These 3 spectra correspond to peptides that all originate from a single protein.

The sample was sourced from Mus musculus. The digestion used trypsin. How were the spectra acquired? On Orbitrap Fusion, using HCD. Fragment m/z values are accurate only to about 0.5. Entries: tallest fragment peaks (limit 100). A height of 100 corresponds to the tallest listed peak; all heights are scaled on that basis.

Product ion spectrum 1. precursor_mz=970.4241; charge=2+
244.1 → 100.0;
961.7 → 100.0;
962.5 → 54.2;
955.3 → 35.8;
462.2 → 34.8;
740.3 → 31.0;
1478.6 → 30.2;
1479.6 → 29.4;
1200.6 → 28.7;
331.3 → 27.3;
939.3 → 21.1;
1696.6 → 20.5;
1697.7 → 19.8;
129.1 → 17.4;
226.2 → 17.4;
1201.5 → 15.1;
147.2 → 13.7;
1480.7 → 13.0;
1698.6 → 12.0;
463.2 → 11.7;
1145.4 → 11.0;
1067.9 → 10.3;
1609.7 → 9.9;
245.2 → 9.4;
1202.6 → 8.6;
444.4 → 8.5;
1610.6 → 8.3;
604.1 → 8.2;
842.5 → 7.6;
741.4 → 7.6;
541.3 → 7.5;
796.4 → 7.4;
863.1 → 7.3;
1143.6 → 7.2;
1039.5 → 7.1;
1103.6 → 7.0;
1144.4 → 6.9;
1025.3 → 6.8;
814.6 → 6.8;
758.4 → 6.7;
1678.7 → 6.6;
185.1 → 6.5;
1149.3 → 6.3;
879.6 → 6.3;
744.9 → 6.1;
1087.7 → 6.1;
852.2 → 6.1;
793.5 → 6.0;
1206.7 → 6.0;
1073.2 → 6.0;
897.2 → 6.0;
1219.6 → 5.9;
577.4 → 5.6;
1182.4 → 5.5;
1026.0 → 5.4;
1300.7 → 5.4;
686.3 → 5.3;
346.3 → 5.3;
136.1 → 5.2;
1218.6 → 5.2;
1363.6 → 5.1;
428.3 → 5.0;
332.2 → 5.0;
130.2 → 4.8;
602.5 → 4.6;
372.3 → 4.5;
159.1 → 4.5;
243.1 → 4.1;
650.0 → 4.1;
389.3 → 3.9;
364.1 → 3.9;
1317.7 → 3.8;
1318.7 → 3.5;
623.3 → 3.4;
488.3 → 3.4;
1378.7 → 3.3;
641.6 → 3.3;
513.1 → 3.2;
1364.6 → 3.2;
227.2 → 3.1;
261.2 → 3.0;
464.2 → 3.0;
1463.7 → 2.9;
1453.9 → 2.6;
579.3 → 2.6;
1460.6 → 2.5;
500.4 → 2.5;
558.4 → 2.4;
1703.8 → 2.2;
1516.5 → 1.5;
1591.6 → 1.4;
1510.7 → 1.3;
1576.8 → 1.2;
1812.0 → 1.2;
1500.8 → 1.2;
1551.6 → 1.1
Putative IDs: {"ESFLYRSDSDYDMSPK": 0.99}
Ion assignments:
y1-H2O: 129.1
imm(Y): 136.1
y1: 147.2
y2-H2O: 226.2
y2: 244.1
y3: 331.3
b3-H2O: 346.3
b3: 364.1
y4-H2O: 444.4
y4: 462.2
y4 isotope: 463.2
y5: 577.4
b5-NH3: 623.3
y6: 740.3
y6 isotope: 741.4
b6: 796.4
precursor-H2O++: 961.7
y9-H2O: 1039.5
b10: 1200.6
b10 isotope: 1201.5
b11: 1363.6
b11 isotope: 1364.6
b12-H2O: 1460.6
y12: 1463.7
b12: 1478.6
b12 isotope: 1479.6
b13-H2O: 1591.6
b13: 1609.7
b13 isotope: 1610.6
b14-H2O: 1678.7
b14: 1696.6
b14 isotope: 1697.7

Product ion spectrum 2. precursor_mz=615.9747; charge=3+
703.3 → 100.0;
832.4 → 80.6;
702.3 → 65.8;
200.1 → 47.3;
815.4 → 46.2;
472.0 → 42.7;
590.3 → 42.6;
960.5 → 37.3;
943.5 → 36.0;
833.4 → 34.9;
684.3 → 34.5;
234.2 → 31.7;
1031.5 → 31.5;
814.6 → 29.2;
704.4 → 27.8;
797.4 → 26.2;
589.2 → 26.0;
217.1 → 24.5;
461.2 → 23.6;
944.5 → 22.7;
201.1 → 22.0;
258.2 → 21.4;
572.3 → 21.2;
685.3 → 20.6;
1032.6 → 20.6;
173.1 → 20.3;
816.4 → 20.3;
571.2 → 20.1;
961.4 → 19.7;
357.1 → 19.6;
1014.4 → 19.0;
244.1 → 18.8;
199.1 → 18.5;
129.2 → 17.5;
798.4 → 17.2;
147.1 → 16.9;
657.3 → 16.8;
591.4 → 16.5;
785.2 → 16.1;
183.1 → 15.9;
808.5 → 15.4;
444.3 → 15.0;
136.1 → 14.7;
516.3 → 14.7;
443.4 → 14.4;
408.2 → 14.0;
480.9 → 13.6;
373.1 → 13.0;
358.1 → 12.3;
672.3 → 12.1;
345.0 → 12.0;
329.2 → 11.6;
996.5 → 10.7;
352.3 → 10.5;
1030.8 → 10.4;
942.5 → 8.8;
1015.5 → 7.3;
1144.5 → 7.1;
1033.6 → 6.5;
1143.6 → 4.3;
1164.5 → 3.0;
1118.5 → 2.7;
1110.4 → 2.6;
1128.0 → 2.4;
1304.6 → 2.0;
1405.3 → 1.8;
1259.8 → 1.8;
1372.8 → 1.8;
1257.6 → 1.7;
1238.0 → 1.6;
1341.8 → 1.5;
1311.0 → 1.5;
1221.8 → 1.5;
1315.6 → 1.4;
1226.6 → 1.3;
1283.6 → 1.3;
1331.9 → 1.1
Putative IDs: {"TDQEDLLAQELENLSK": 0.99}
Ion assignments:
y1-H2O: 129.2
y1: 147.1
b3++: 173.1
b2-H2O: 199.1
b2: 217.1
y2: 234.2
y3-H2O: 329.2
y6++: 352.3
y4: 461.2
y8++: 480.9
y9++: 516.3
b5-H2O: 571.2
b5: 589.2
y5: 590.3
y5 isotope: 591.4
b6-H2O or b12-H2O++: 684.3
b6: 702.3
y6: 703.3
y6 isotope: 704.4
b7-H2O: 797.4
b7-H2O isotope: 798.4
b7 or y14++: 815.4
y7: 832.4
y7 isotope: 833.4
y8-H2O: 942.5
y8-NH3: 943.5
y8-NH3 isotope: 944.5
y8: 960.5
y8 isotope: 961.4
b9: 1014.4
b9 isotope: 1015.5
y9: 1031.5
y9 isotope: 1032.6
b10: 1143.6
y10: 1144.5
y11: 1257.6

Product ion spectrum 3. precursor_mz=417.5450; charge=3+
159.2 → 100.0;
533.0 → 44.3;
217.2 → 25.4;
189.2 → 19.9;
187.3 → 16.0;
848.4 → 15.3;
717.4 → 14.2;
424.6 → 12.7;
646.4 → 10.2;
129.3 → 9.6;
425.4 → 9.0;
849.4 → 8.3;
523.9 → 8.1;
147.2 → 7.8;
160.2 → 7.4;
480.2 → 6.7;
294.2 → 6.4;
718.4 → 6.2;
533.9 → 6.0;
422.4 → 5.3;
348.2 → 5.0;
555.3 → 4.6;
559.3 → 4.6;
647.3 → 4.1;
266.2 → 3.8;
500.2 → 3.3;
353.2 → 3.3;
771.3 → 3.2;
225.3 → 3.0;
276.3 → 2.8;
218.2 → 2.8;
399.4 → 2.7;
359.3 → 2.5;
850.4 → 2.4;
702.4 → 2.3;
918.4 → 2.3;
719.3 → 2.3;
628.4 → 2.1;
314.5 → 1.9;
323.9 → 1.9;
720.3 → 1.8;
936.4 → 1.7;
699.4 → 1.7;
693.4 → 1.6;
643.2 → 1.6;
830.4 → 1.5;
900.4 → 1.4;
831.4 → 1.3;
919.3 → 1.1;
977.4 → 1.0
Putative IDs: {"SVSEMASHKFK": 0.99}
Ion assignments:
y1: 147.2
a2: 159.2
b2: 187.3
y2-H2O: 276.3
y2: 294.2
y6++: 359.3
y3: 422.4
y7++: 424.6
y9-H2O++: 523.9
y9++: 533.0
y4: 559.3
y5-H2O: 628.4
y5: 646.4
y5 isotope: 647.3
y6: 717.4
y6 isotope: 718.4
y7: 848.4
y7 isotope: 849.4
y8: 977.4

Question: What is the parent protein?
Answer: 3',5'-cyclic-AMP phosphodiesterase 4A (Pde4a, O89084).

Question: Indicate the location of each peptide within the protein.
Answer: ESFLYRSDSDYDMSPK (139-154), SVSEMASHKFK (248-258), TDQEDLLAQELENLSK (345-360).

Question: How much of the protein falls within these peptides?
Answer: 43 of 844 amino acid residues (5%).